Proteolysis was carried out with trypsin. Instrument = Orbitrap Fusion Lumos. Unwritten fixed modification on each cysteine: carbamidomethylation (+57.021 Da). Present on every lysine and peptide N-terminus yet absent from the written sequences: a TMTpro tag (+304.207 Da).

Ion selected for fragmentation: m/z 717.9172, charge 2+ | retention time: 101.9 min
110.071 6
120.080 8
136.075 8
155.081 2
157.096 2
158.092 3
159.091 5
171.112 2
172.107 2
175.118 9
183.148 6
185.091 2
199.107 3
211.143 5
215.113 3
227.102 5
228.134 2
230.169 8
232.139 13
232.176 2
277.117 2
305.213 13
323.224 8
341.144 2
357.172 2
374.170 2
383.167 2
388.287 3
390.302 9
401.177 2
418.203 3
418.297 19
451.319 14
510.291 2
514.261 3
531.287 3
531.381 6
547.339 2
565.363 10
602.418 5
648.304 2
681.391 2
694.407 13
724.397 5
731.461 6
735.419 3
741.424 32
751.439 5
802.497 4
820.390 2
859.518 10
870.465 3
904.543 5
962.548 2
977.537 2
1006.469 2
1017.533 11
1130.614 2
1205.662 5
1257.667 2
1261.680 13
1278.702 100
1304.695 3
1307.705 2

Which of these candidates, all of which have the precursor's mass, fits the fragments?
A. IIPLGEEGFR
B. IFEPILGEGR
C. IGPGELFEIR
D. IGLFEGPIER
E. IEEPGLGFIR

It is B, IFEPILGEGR. Compare the matched b and y ions: 4 for A, 11 for B, 3 for C, 3 for D and 4 for E.

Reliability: 99%
Identified fragments:
741.42,y7
418.30,b1
694.41,b3
305.21,whole tag
232.14,y2
1017.53,y9
565.36,b2
175.12,y1
390.30,a1
120.08,imm(F)
724.40,y7-NH3
904.54,b5
158.09,y1-NH3
418.20,y4
215.11,y2-NH3
531.29,y5
514.26,y5-NH3
870.47,y8
401.18,y4-NH3
510.29,int. PILGE
374.17,int. FEP